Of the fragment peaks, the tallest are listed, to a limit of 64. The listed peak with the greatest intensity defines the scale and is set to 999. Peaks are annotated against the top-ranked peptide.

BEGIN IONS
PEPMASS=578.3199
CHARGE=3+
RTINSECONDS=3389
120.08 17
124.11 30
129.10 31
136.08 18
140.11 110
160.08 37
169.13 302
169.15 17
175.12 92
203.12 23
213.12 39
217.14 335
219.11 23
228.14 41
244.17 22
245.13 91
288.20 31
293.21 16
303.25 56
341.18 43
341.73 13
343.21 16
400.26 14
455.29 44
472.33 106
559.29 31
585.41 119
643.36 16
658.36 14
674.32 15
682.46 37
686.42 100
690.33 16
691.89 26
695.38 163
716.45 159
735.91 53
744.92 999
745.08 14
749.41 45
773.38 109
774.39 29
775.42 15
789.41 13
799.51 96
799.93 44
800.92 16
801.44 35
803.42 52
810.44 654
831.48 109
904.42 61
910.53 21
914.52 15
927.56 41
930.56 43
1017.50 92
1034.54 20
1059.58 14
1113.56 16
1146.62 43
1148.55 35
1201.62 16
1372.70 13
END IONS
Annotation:
175.12 y1
217.14 a2
245.13 b2
288.20 y2
293.21 y4(2+)
343.21 int VSR
472.33 y3
585.41 y4
643.36 y10-NH3(2+)
695.38 y11(2+)
716.45 y5
735.91 y12-H2O(2+)
744.92 y12(2+)
775.42 a7
801.44 y13-H2O(2+)
803.42 b7
810.44 y13(2+)
831.48 y6
930.56 y7
1017.50 b9
1146.62 y9
1148.55 b10
Peptide call: IMVSRSEVDMLK[Propionyl]IR - strong
PTMs: propionylation on K12
Chemical formula: C74H133N21O22S2
Calculated mass: 1731.9375 Da
Precursor mass error: +0.2 ppm
Bonds covered: 11 of 13
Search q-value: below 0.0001
Measured neutral mass: 1731.938 Da
Stretches of unproven order: S4-R5, S6-E7

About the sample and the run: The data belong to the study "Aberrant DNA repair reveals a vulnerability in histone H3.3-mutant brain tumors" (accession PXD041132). Organism of origin: Homo sapiens. Sample conditions: strain: U2OS; material: cells (histone gel bands from total extract). The proteins underwent trypsin digestion. Instrument = Q Exactive HF; fragmentation = HCD.